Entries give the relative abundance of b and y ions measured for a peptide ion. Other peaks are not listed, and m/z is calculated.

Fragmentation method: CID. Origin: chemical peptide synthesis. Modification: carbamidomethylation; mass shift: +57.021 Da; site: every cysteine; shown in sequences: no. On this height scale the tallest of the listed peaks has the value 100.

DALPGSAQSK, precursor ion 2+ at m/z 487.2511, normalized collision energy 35
187.071 11 <b_2+>
300.155 36 <b_3+>
337.677 25 <y_7++>
394.219 9 <y_8++>
577.294 2 <y_6+>
674.347 100 <y_7+>
787.431 2 <y_8+>

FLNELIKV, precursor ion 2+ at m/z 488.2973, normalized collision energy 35
246.181 32 <y_2+>
261.160 20 <b_2+>
358.221 4 <y_6++>
359.265 13 <y_3+>
375.203 15 <b_3+>
414.763 25 <y_7++>
429.758 100 <b_7++>
472.349 15 <y_4+>
504.245 7 <b_4+>
601.392 10 <y_5+>
617.329 16 <b_5+>
715.435 76 <y_6+>
730.413 53 <b_6+>
828.519 5 <y_7+>
858.508 22 <b_7+>

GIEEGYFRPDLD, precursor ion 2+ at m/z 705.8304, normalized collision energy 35
247.129 3 <y_2+>
300.155 3 <b_3+>
429.198 6 <b_4+>
459.209 67 <y_4+>
463.224 1 <y_7++>
486.219 5 <b_5+>
491.735 6 <y_8++>
525.256 2 <b_9++>
556.256 5 <y_9++>
582.770 15 <b_10++>
615.310 54 <y_5+>
620.778 33 <y_10++>
639.312 72 <b_11++>
649.283 29 <b_6+>
677.320 29 <y_11++>
762.378 56 <y_6+>
796.351 23 <b_7+>
925.441 21 <y_7+>
952.452 100 <b_8+>
982.463 36 <y_8+>
1049.505 1 <b_9+>
1111.505 17 <y_9+>
1164.532 5 <b_10+>
1240.548 6 <y_10+>

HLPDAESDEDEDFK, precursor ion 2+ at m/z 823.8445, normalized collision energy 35
251.150 15 <b_2+>
294.181 4 <y_2+>
463.230 2 <b_4+>
538.251 3 <y_4+>
653.278 1 <y_5+>
663.310 3 <b_6+>
698.773 5 <y_12++>
755.315 11 <y_13++>
782.320 4 <y_6+>
865.369 3 <b_8+>
984.379 4 <y_8+>
994.411 1 <b_9+>
1109.438 5 <b_10+>
1113.422 2 <y_9+>
1184.459 6 <y_10+>
1238.481 2 <b_11+>
1299.486 1 <y_11+>
1353.508 10 <b_12+>
1396.539 100 <y_12+>
1500.576 2 <b_13+>
1509.623 2 <y_13+>

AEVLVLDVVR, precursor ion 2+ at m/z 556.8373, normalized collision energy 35
175.119 4 <y_1+>
201.087 15 <b_2+>
274.187 13 <y_2+>
300.155 30 <b_3+>
301.187 4 <y_5++>
373.256 10 <y_3+>
407.263 2 <y_7++>
413.239 33 <b_4+>
456.797 34 <y_8++>
488.283 53 <y_4+>
512.308 63 <b_5+>
521.319 10 <y_9++>
601.367 100 <y_5+>
625.392 36 <b_6+>
700.435 72 <y_6+>
740.419 7 <b_7+>
813.519 49 <y_7+>
839.487 12 <b_8+>
912.588 28 <y_8+>
938.556 14 <b_9+>

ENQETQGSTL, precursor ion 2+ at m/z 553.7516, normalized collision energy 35
233.150 38 <y_2+>
320.182 8 <y_3+>
372.151 8 <b_3+>
377.203 42 <y_4+>
501.194 65 <b_4+>
505.262 92 <y_5+>
602.242 58 <b_5+>
606.309 73 <y_6+>
730.300 100 <b_6+>
735.352 15 <y_7+>
787.322 19 <b_7+>
863.411 4 <y_8+>
874.354 46 <b_8+>
975.401 46 <b_9+>

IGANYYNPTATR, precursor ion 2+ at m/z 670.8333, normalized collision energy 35
276.167 5 <y_2+>
347.204 5 <y_3+>
356.193 8 <b_4+>
411.709 2 <y_7++>
448.251 3 <y_4+>
493.241 3 <y_8++>
519.256 15 <b_5+>
545.304 68 <y_5+>
550.262 6 <y_9++>
585.781 8 <y_10++>
614.291 8 <y_11++>
659.347 39 <y_6+>
682.320 6 <b_6+>
796.362 8 <b_7+>
822.410 100 <y_7+>
985.474 36 <y_8+>
994.463 2 <b_9+>
1065.500 4 <b_10+>
1099.517 10 <y_9+>
1166.548 2 <b_11+>
1170.554 2 <y_10+>
1227.575 4 <y_11+>

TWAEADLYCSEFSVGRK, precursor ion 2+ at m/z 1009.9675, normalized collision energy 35
359.171 7 <b_3+>
360.235 17 <y_3+>
459.304 7 <y_4+>
488.214 7 <b_4+>
546.336 23 <y_5+>
559.251 3 <b_5+>
616.790 7 <y_10++>
673.332 17 <y_11++>
674.278 17 <b_6+>
693.404 37 <y_6+>
730.846 10 <y_12++>
766.364 33 <y_13++>
787.362 10 <b_7+>
822.447 23 <y_7+>
830.885 30 <y_14++>
866.404 100 <y_15++>
909.479 43 <y_8+>
936.915 10 <b_16++>
950.425 13 <b_8+>
959.444 23 <y_16++>
1069.510 93 <y_9+>
1110.456 7 <b_9+>
1232.573 100 <y_10+>
1326.531 7 <b_11+>
1345.657 97 <y_11+>
1460.684 57 <y_12+>
1473.599 7 <b_12+>
1531.721 37 <y_13+>
1660.764 17 <y_14+>
1731.801 23 <y_15+>

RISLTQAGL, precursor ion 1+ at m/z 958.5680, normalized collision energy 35
270.192 5 <b_2+>
357.224 13 <b_3+>
388.219 4 <y_4+>
470.309 14 <b_4+>
489.267 9 <y_5+>
571.356 25 <b_5+>
602.351 2 <y_6+>
689.383 4 <y_7+>
699.415 37 <b_6+>
770.452 45 <b_7+>
802.467 6 <y_8+>
827.473 100 <b_8+>

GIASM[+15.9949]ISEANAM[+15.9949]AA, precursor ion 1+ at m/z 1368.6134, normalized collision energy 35
493.208 3 <y_5+>
564.245 6 <y_6+>
589.301 4 <b_6+>
676.333 2 <b_7+>
693.287 4 <y_7+>
780.319 22 <y_8+>
805.376 20 <b_8+>
876.413 29 <b_9+>
893.403 9 <y_9+>
990.456 21 <b_10+>
1040.439 5 <y_10+>
1061.493 49 <b_11+>
1127.471 19 <y_11+>
1198.508 32 <y_12+>
1208.529 63 <b_12+>
1279.566 100 <b_13+>
1311.592 3 <y_13+>

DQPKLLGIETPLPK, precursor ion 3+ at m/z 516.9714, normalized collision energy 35
227.655 2 <y_4++>
244.093 26 <b_2+>
278.179 2 <y_5++>
342.700 8 <y_6++>
376.719 3 <b_7++>
399.242 6 <y_7++>
427.753 3 <y_8++>
433.261 21 <b_8++>
454.302 11 <y_4+>
469.241 3 <b_4+>
484.295 3 <y_9++>
497.782 14 <b_9++>
548.306 8 <b_10++>
555.350 14 <y_5+>
582.325 3 <b_5+>
604.884 29 <y_11++>
653.411 100 <y_12++>
684.393 29 <y_6+>
695.409 5 <b_6+>
701.901 5 <b_13++>
717.440 11 <y_13++>
752.430 15 <b_7+>
854.498 3 <y_8+>
865.514 3 <b_8+>

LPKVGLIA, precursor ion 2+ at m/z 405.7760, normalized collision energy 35
203.139 8 <y_2+>
211.144 5 <b_2+>
304.710 5 <b_6++>
339.239 9 <b_3+>
349.234 100 <y_7++>
361.252 58 <b_7++>
373.245 1 <y_4+>
438.307 3 <b_4+>
472.313 3 <y_5+>
495.329 3 <b_5+>
600.408 21 <y_6+>
608.413 36 <b_6+>
697.461 37 <y_7+>
721.497 14 <b_7+>